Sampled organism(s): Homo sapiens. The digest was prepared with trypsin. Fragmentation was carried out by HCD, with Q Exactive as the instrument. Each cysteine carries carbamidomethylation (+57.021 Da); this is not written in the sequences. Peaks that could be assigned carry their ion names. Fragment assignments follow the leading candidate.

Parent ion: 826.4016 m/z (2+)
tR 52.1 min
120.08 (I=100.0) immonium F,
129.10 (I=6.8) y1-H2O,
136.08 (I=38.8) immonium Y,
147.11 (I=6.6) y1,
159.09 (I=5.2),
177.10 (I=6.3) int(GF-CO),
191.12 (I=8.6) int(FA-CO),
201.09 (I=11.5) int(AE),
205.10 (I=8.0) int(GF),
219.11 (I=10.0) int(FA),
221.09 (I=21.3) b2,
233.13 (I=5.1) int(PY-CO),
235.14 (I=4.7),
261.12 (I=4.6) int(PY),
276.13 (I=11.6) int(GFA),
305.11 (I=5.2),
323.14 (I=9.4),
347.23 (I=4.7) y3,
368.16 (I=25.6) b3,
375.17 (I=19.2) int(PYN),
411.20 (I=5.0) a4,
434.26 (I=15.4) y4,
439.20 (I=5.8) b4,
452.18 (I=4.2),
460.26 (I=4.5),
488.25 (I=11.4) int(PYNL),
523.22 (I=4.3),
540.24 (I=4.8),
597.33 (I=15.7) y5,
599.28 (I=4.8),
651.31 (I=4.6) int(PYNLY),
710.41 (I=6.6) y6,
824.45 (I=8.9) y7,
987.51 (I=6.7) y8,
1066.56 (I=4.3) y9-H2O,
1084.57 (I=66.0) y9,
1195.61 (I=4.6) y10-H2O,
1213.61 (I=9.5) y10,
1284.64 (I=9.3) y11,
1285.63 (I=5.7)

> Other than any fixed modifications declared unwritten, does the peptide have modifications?
No, none.

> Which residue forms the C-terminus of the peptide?
Residue: lysine (K).

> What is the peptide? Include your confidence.
#1 YGFAEPYNLYSSLK (prob. 99%)